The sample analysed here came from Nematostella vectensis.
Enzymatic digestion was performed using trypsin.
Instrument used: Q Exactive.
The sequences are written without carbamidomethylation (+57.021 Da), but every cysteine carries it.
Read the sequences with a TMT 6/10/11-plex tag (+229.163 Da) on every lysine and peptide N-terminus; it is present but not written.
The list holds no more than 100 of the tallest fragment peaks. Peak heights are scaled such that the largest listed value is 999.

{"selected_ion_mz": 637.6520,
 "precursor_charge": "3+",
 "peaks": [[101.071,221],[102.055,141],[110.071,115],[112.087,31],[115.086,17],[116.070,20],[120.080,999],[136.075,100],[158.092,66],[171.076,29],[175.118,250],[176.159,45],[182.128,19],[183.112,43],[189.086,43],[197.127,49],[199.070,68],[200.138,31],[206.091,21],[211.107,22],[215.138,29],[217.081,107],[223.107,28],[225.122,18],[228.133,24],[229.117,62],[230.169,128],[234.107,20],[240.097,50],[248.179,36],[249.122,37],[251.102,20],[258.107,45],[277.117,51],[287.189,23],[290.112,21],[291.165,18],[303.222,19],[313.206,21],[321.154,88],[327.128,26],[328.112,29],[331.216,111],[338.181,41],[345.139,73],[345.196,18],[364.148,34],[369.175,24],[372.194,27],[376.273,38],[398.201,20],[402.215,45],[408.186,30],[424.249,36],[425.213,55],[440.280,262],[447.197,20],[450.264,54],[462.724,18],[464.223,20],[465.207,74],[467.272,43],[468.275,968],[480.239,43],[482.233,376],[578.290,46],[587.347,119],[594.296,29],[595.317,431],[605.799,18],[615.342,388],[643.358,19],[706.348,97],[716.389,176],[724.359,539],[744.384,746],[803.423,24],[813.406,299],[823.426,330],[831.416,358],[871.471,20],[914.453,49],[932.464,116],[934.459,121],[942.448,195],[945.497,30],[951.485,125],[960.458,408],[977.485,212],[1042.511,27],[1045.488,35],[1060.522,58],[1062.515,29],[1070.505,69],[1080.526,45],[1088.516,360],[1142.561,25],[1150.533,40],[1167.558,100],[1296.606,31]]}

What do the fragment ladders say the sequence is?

Neutral mass 1909.934 Da (precursor m/z 637.6520, 3+).

y ions in order from the C-terminus, measured from water plus a proton (19.018):
y1 175.118: +156.100 = R
y2 338.181: +163.063 = Y
y3 425.213: +87.032 = S
y4 482.233: +57.020 = G
y5 595.317: +113.084 = L/I
y6 724.359: +129.042 = E
y7 823.426: +99.067 = V
y8 951.485: +128.059 = Q
y9 1080.526: +129.041 = E
y10 1167.558: +87.032 = S
y11 1296.606: +129.048 = E
Gap between the last y ion and the whole peptide (MH+): 614.34 = a gap of unknown composition

b-ion series, N-terminus onward, starting at 1.007 (a proton):
b1 331.216: +330.209 = T with the terminal +229.16
b2 468.275: +137.059 = H
b3 615.342: +147.067 = F
b4 744.384: +129.042 = E
b5 831.416: +87.032 = S
b6 960.458: +129.042 = E
b7 1088.516: +128.058 = Q

The spectrum is assigned to THFESEQVEIGSYR, calculated mass 1909.937 Da. Telling L from I takes more than these masses.

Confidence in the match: 99%
Peak annotations:
120.08: immonium F
468.28: b2
744.38: b4
724.36: y6
595.32: y5
960.46: b6
615.34: b3
482.23: y4
1088.52: b7
831.42: b5
823.43: y7
813.41: b5-H2O
440.28: a2
175.12: y1
101.07: immonium Q
942.45: b6-H2O
716.39: a4
102.06: immonium E
230.17: tag ion
951.49: y8
934.46: y8-NH3
587.35: a3
932.46: a6
110.07: immonium H
331.22: b1
217.08: internal-ES
136.08: immonium Y
1167.56: y10
706.35: y6-H2O
321.15: y2-NH3
465.21: y4-NH3
345.14: internal-SEQ
1070.51: b7-H2O
199.07: internal-ES-H2O
158.09: y1-NH3
229.12: internal-VE
1060.52: a7
425.21: y3
450.26: b2-H2O
277.12: internal-FE
240.10: internal-EQ-H2O
578.29: y5-NH3
258.11: internal-EQ
1080.53: y9
189.09: internal-ES-CO
338.18: y2
1150.53: y10-NH3
249.12: internal-FE-CO
364.15: internal-FES
1296.61: y11
112.09: immonium R-NH3
200.14: internal-QV-CO
408.19: y3-NH3
1062.52: y9-H2O
594.30: b8++
223.11: internal-SY-CO
327.13: internal-SEQ-H2O
228.13: internal-QV
803.42: a5
211.11: internal-VE-H2O
251.10: internal-SY
464.22: y4-H2O
303.22: a1